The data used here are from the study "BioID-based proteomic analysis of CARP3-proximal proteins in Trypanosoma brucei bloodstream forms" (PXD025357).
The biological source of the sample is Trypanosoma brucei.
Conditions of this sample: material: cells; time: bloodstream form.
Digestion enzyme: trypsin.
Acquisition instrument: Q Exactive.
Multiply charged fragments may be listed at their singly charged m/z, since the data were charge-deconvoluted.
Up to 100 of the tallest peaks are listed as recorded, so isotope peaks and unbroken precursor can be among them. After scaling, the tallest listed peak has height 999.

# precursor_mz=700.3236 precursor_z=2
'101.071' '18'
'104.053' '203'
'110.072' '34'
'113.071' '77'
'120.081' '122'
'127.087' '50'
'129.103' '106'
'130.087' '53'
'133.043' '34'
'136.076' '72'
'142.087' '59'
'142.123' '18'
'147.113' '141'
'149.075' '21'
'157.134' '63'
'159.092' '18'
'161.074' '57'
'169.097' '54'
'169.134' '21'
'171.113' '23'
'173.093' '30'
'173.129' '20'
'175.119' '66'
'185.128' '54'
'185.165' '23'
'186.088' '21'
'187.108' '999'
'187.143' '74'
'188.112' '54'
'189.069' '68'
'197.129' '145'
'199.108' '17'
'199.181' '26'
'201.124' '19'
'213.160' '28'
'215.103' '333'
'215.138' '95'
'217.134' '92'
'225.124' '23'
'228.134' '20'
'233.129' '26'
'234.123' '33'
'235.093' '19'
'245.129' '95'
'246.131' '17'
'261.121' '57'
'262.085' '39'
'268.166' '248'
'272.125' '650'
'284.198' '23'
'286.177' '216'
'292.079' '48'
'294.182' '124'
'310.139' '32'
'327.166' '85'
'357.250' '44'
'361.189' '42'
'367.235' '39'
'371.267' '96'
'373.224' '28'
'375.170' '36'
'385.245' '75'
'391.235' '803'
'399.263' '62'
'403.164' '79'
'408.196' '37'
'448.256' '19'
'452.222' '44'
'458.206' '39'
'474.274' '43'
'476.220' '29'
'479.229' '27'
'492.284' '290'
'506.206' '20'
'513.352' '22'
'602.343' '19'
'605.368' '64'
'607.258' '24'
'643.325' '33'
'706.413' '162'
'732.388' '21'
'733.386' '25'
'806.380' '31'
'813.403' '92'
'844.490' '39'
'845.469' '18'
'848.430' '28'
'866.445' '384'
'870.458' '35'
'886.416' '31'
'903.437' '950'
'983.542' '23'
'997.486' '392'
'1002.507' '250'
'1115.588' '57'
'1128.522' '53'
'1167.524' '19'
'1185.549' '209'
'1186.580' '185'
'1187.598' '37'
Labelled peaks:
imm M 104.053
imm F 120.081
y1-H2O 129.103
y1-NH3 130.087
imm C(cam) 133.043
y1 147.113
internal-GM-CO 161.074
internal-TP-CO 171.113
a2 187.108
internal-TL-CO 187.143
a2 iso1 188.112
internal-GM 189.069
internal-TL-H2O 197.129
internal-TP 199.108
b2 215.103
internal-TL 215.138
internal-PF-CO 217.134
internal-PF 245.129
internal-PF iso1 246.131
internal-C[Carbamidomethyl]T 262.085
b3 272.125
internal-MC[Carbamidomethyl] 292.079
y2 294.182
y3-H2O 373.224
a4 375.170
y3 391.235
b4 403.164
y4-H2O 474.274
internal-C[Carbamidomethyl]TLT 476.220
y4 492.284
y5 605.368
y6 706.413
y7-H2O 848.430
y7 866.445
y8 997.486
y9 1128.522
y10 1185.549
Plausible peptides:
- DVGMMC[Carbamidomethyl]TLTPFK, probability 99%
Modifications: carbamidomethylation on C6
Elemental formula: C60H98N14O18S3
Monoisotopic mass: 1398.6346 Da
Precursor mass error: -1.4 ppm
Explained intensity: 61%
Protein match: Calpain, putative cysteine peptidase, Clan CA, family C2, putative (TB927.1.2120, Q4GZ09)
Position in protein: 624-635